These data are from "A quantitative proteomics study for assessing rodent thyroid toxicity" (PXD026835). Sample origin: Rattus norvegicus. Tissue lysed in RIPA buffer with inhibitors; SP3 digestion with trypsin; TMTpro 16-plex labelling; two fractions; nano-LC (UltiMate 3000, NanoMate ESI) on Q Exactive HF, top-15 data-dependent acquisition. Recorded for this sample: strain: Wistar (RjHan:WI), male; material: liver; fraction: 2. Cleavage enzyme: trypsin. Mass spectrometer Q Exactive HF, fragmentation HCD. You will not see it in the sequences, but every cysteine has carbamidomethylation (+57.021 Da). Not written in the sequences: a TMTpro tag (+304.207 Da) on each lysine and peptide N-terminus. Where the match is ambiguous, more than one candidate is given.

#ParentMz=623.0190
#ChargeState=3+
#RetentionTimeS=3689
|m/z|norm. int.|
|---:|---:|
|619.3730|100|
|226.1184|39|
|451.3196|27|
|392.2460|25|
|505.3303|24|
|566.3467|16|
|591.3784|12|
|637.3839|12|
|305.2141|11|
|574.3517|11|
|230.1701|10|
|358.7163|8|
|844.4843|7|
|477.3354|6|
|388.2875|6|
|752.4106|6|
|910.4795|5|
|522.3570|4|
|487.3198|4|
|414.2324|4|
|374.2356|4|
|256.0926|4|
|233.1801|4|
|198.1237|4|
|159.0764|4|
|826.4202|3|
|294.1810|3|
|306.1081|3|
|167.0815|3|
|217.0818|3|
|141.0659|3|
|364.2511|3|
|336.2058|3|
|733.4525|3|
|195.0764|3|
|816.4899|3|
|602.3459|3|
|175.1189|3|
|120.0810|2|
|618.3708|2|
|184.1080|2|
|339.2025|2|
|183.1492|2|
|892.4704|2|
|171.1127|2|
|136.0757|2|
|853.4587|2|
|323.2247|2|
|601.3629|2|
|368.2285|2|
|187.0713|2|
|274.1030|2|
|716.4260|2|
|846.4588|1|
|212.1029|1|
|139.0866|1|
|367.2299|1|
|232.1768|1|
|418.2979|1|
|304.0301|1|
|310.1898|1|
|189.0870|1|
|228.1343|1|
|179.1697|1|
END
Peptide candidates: {"SLNPQLGTDADK": "99%"}
Modifications: only the fixed ones
Elemental formula: C68[13C]14H137N17[15N]4O27
Monoisotopic mass: 1866.0344 Da
Precursor error: +0.4 ppm
Bonds covered: 11 of 11
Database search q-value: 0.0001
Neutral mass: 1866.035 Da
What each peak is:
141.0659  int GT-H2O
159.0764  int GT
171.1127  int LG
184.1080  int NP-CO
187.0713  int DA
189.0870  int TD-CO
198.1237  int PQ-CO
212.1029  int NP
217.0818  int TD
226.1184  int PQ
228.1343  int LN
256.0926  int GTD-H2O
274.1030  int GTD
305.2141  cleaved tag
310.1898  y3-H2O(2+)
339.2025  int PQL
364.2511  a1
392.2460  b1
451.3196  y1
477.3354  a2
487.3198  b2-H2O
505.3303  b2
566.3467  y2
591.3784  a3
601.3629  b3-H2O
602.3459  b3-NH3
619.3730  b3
637.3839  y3
716.4260  b4
752.4106  y4
816.4899  a5
844.4843  b5
853.4587  y5
892.4704  y6-H2O
910.4795  y6